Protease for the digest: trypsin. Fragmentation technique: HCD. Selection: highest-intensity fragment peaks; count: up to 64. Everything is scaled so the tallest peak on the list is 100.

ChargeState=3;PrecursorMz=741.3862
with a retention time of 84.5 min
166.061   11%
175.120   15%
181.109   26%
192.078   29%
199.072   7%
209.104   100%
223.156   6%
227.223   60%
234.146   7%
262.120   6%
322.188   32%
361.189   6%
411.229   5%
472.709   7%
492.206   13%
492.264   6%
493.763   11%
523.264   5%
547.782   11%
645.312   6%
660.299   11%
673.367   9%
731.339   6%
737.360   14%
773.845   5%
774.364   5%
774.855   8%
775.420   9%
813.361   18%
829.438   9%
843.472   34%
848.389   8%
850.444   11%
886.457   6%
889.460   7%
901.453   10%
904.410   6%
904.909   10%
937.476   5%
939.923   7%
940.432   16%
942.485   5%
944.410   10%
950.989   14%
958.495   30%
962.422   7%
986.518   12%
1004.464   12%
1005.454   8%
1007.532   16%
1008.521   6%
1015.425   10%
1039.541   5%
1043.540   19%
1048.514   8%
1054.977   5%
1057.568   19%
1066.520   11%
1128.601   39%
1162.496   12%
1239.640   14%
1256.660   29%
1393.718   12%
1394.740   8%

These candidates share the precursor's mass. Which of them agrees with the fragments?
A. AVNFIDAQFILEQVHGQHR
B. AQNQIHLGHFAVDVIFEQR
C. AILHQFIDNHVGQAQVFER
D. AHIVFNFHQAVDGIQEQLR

AHIVFNFHQAVDGIQEQLR, choice D.

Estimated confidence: very strong, 99%
Explained peaks: 175.12 is y1 | 181.11 is a2 | 209.10 is b2 | 262.12 is internal FN | 322.19 is b3 | 361.19 is internal VFN | 547.78 is b9^2+ | 673.37 is y5 | 829.44 is b7 | 843.47 is y7 | 901.45 is y15^2+ | 942.49 is y16-NH3^2+ | 950.99 is y16^2+ | 958.50 is y8 | 1007.53 is y17^2+ | 1057.57 is y9 | 1128.60 is y10 | 1239.64 is y11-NH3 | 1256.66 is y11 | 1393.72 is y12